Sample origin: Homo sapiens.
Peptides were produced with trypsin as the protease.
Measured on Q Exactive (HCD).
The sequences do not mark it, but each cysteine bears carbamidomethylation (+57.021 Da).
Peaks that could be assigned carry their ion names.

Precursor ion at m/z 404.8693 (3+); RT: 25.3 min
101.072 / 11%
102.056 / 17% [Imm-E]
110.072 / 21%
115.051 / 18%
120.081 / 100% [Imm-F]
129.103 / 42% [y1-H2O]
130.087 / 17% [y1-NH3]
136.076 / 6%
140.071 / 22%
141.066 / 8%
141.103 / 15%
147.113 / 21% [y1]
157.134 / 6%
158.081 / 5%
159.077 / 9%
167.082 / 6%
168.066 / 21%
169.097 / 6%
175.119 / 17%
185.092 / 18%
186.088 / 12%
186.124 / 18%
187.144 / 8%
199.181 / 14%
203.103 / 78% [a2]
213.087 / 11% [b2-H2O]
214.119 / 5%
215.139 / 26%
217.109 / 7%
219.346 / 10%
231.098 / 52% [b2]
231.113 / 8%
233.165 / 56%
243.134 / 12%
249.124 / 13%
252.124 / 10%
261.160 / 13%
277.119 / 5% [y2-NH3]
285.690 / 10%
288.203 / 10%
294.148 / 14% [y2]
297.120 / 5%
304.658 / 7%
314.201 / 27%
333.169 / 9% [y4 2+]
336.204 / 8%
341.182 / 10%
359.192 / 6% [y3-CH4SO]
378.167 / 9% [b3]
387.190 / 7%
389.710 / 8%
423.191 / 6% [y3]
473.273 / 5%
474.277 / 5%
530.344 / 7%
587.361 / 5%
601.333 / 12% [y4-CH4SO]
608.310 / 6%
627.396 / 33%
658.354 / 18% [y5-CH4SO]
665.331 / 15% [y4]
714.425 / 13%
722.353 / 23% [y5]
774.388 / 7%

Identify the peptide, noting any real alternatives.
  TEFLGK[+114.0429]EM[+15.9949]K [high, 99%]

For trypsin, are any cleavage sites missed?
It has none.